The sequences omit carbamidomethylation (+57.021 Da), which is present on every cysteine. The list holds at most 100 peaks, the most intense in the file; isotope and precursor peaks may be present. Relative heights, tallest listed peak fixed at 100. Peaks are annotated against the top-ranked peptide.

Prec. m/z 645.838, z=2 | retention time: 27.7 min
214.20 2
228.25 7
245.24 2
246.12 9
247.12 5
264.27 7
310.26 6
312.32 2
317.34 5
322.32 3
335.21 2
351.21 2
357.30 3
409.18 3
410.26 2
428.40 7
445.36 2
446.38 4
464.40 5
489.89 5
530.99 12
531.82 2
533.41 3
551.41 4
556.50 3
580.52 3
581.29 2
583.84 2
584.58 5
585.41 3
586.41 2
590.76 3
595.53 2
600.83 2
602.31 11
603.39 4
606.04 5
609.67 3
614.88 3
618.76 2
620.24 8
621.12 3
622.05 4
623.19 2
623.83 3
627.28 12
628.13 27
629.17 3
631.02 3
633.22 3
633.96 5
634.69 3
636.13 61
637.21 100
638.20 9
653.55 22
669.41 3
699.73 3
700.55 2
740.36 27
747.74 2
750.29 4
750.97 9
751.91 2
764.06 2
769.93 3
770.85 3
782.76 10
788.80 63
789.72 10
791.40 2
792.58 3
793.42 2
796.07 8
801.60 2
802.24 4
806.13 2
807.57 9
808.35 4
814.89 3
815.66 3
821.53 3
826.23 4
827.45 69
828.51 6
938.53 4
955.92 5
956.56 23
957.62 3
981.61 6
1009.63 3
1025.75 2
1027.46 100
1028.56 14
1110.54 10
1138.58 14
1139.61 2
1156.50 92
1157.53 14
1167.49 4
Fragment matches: y2 310.26, y3 409.18, y6 740.36, y7 827.45, y8 956.56, y9 1027.46, y10 1156.50, b2 264.27, b3 335.21, b5 551.41, b9 981.61, b10 1110.54, y8-H2O 938.53, y10-H2O 1138.58, b2-H2O 246.12, b6-H2O 620.24, precursor-H2O^2 637.21, b6-H2O M+1 621.12, y7 M+1 828.51, y8 M+1 957.62, y9 M+1 1028.56, y10-H2O M+1 1139.61, y10 M+1 1157.53
Putative IDs:
#1 K[Label:13C(6)]EAESSPFVER[Label:13C(6)] 0.99
Modifications: a heavy SILAC label on K1 and a heavy SILAC label on R11
Calculated mass: 1289.6654 Da
Share of listed intensity explained: 53%
Protein match: Endoplasmin (Hsp90b1, P08113)
Position in protein: 547-557
Protein's organism: Mus musculus
Neutral mass: 1289.661 Da
Residues whose order the peaks leave open: S6-F8

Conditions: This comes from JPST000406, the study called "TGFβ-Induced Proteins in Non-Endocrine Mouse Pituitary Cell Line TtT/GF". The sample material stems from Mus musculus. Sample conditions: strain: TtT/GF; material: cultured cells; silac mix: vehicle (light) and TGFβ (heavy); fraction: fraction 5. Protein cleavage by trypsin. Acquisition instrument: LTQ Orbitrap. Fragments were measured at unit resolution, so match them within 0.5 m/z.